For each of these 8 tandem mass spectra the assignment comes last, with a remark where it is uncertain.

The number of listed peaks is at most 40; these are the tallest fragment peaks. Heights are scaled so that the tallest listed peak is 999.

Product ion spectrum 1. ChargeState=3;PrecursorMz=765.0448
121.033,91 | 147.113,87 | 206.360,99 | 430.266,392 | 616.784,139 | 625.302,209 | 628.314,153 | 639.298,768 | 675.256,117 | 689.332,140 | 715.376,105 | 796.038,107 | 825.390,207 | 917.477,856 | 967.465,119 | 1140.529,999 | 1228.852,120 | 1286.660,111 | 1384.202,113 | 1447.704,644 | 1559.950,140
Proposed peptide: RPLNEVNSN(deam)DHVAMAVDSPVK [toss-up, 40%]; else RPLN(deam)EVNSNDHVAMAVDSPVK [long shot, 25%]; else RPLNEVN(deam)SNDHVAMAVDSPVK [long shot, 20%]
Protein match: polo kinase (LOC113492842, A0A7E5VDF3) | Neutral mass: 2292.113 Da
Fragment assignments for the leading candidate: 1140.529 is b10; 917.477 is y9; 639.298 is b11++; 1447.704 is b13; 430.266 is y4; 825.390 is b15++; 147.113 is y1

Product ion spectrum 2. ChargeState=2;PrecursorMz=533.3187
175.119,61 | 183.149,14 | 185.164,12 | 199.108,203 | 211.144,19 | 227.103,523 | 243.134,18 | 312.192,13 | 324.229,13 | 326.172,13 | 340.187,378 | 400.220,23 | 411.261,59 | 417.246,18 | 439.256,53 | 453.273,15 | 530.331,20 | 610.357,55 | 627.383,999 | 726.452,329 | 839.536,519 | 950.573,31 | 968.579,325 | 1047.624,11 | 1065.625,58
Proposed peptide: PEIVPILER [near certain, 99%]
Calculated monoisotopic mass: 1064.6230 Da | Neutral mass: 1064.623 Da
Fragment assignments: 627.383 is y5; 227.103 is b2; 839.536 is y7; 340.187 is b3; 726.452 is y6; 968.579 is y8; 199.108 is a2; 175.119 is y1; 411.261 is a4; 1065.625 is p; 610.357 is y5-NH3; 439.256 is b4; 950.573 is y8-H2O; 400.220 is y3-NH3; 530.331 is y4; 211.144 is internal-PI; 417.246 is y3; 243.134 is internal-EI; 453.273 is internal-PILE; 183.149 is internal-PI-CO; 312.192 is a3; 324.229 is internal-PIL

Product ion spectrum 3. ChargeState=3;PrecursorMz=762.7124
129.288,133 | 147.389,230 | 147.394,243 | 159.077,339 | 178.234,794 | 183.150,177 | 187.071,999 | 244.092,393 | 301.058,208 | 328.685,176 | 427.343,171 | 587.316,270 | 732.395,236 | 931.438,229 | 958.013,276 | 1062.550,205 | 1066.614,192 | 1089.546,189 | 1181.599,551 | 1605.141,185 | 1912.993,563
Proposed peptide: DAGEPLLN(deam)GHVHITENPNQTK at M+1 [very likely, 85%]
Calculated monoisotopic mass: 2284.1084 Da | Protein match: Hemolin (LOC113493366, A0A7E5VFP6) | Neutral mass: 2285.115 Da (M+1 peak)
Fragment assignments: 187.071 is b2; 1912.993 is y17; 1181.599 is y10; 244.092 is b3; 159.077 is a2; 587.316 is y5; 931.438 is y8

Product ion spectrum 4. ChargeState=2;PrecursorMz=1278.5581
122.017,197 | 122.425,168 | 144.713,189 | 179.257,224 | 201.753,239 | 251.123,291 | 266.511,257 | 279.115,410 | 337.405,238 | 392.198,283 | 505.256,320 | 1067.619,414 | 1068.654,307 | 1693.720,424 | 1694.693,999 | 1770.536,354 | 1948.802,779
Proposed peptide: MFISQPASPASGGC(cam)GAGSNSADVC(cam)AR at M+1 [toss-up, 60%]
Neutral mass: 2555.102 Da (M+1 peak)
Fragment assignments: 1948.802 is y21; 1693.720 is y18; 279.115 is b2; 505.256 is y4; 251.123 is a2; 392.198 is b3

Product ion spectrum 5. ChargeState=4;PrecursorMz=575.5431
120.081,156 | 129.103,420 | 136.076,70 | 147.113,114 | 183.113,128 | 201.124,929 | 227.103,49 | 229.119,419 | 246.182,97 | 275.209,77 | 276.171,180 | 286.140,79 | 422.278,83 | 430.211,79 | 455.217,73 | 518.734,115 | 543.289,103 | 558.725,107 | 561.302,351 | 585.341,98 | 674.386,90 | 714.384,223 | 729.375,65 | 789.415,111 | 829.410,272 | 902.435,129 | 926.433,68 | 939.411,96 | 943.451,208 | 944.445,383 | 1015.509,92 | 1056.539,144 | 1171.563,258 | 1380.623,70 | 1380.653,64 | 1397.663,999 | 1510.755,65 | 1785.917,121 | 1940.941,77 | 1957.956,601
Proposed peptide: IDLGDFKLPEN(deam)LNDEYFKK [very likely, 95%]
Calculated monoisotopic mass: 2298.1420 Da | Protein match: Large ribosomal subunit protein eL6 (LOC113503104, A0A7E5WJ27) | Neutral mass: 2298.143 Da
Fragment assignments: 1397.663 is y11; 201.124 is a2; 1957.956 is y16; 129.103 is y1-H2O; 229.119 is b2; 829.410 is y6; 1171.563 is y9; 714.384 is y5; 943.451 is y7; 276.171 is internal-FK; 120.081 is immonium F; 1056.539 is y8; 1785.917 is y14; 147.113 is y1; 789.415 is b7; 585.341 is y4; 422.278 is y3; 286.140 is internal-DLG; 275.209 is y2; 1940.941 is y16-NH3; 455.217 is internal-LPEN(deam); 136.076 is immonium Y; 1380.623 is y11-NH3; 926.433 is y7-NH3; 1510.755 is y12; 227.103 is internal-PE

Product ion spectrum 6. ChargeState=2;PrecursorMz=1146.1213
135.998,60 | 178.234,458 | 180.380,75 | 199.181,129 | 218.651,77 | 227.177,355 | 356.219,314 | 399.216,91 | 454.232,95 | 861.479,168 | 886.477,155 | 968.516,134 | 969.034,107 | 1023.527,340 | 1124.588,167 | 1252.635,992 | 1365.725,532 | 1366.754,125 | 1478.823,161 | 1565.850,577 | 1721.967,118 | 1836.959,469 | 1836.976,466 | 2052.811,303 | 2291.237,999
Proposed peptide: LLEVN(deam)GVSLLGATHNEAVNALR [very likely, 90%]
Calculated monoisotopic mass: 2290.2281 Da | Neutral mass: 2290.228 Da
Fragment assignments: 2291.237 is p; 1252.635 is y12; 1565.850 is y15; 1365.725 is y13; 1836.959 is y18; 227.177 is b2; 1023.527 is y9; 356.219 is b3; 861.479 is y17++; 1124.588 is y10; 1478.823 is y14; 886.477 is y8; 968.516 is y19++; 199.181 is a2

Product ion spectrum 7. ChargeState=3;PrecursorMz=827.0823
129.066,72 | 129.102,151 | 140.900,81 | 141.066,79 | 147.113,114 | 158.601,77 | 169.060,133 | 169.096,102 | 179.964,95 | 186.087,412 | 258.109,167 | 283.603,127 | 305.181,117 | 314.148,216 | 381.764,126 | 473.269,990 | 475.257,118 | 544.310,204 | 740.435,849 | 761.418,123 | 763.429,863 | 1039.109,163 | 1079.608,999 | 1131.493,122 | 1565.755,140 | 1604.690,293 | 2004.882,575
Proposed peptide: GQQEAADITDENKPIEPVAPATGK [very likely, 90%]
Calculated monoisotopic mass: 2478.2238 Da | Protein match: Cell growth-regulating nucleolar protein (LOC113495297, A0A7E5VN62) | Neutral mass: 2478.225 Da
Fragment assignments: 1079.608 is y11; 473.269 is y5; 740.435 is y8; 186.087 is b2; 314.148 is b3; 544.310 is y6; 258.109 is internal-QE; 129.102 is y1-H2O; 169.060 is b2-NH3; 305.181 is y3; 147.113 is y1; 169.096 is internal-AP

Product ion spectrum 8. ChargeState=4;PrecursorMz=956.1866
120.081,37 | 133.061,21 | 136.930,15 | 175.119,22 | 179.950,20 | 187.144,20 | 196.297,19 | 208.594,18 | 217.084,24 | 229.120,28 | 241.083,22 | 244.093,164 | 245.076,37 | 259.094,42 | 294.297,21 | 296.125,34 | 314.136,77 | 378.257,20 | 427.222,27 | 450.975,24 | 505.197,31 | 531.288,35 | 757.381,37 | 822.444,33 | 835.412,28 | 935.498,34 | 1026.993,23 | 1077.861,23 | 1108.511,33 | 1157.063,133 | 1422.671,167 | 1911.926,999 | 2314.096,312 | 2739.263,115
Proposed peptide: DQYWDEVFPSELPYTIATEN(deam)NREEHPEPSTAR [likely, 70%]; else DQYWDEVFPSELPYTIATENN(deam)REEHPEPSTAR [long shot, 15%]
Neutral mass: 3820.717 Da
Fragment assignments for the leading candidate: 1422.671 is y12; 244.093 is b2; 2739.263 is y24; 314.136 is internal-PSE; 120.081 is immonium F; 757.381 is y7; 531.288 is y5; 296.125 is internal-PSE-H2O; 1108.511 is y19++; 427.222 is internal-PSEL; 1026.993 is y18++; 175.119 is y1

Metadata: Species in the dataset: Spodoptera frugiperda and Trichoplusia ni. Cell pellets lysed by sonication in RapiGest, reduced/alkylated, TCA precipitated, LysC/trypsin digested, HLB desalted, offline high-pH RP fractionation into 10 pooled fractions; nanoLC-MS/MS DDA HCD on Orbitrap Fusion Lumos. Enzyme used for proteolysis: trypsin. Fragment m/z values are singly charged equivalents where a charge could be assigned, and as recorded otherwise.